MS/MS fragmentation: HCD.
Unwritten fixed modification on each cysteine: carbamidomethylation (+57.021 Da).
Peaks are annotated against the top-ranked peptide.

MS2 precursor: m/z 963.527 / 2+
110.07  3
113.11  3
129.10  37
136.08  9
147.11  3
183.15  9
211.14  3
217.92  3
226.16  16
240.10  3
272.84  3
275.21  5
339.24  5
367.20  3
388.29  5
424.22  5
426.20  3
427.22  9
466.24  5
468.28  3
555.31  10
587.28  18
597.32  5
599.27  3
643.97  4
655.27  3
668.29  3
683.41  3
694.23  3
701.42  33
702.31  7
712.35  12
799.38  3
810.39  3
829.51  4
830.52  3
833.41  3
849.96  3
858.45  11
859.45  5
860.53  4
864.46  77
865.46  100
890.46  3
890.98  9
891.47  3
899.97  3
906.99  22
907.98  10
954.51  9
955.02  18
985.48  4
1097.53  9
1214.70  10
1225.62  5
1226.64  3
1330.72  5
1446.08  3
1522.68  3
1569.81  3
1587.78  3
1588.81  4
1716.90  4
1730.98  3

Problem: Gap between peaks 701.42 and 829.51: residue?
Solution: The gap amounts to 128.09; the matching residue is lysine (K) at residue mass 128.09.

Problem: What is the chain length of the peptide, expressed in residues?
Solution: Residues: 17.

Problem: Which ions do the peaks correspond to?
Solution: y1-H2O 129.10 | y1 147.11 | a2 183.15 | b2 211.14 | y2 275.21 | b3 339.24 | y3 388.29 | int(PSEL) 427.22 | b4 468.28 | int(PSELK) 555.31 | b5 597.32 | y6-H2O 683.41 | y6 701.42 | b6 712.35 | b7 799.38 | y7 829.51 | y15-NH3^2 849.96 | y15^2 858.45 | b16^2 890.46 | y16^2 906.99 | precursor-H2O^2 954.51 | precursor-NH3^2 955.02 | b10 1097.53 | y11 1214.70 | y14-H2O 1569.81

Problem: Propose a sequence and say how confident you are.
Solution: LPKEEDSANLKPSELKK [very strong, 99%]

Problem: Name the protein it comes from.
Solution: CD2-associated protein (CD2AP, Q9Y5K6), residues 521 to 537.

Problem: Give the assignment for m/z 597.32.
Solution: The signal at m/z 597.32 corresponds to b5, namely the first 5 residues (LPKEE), charge 1+.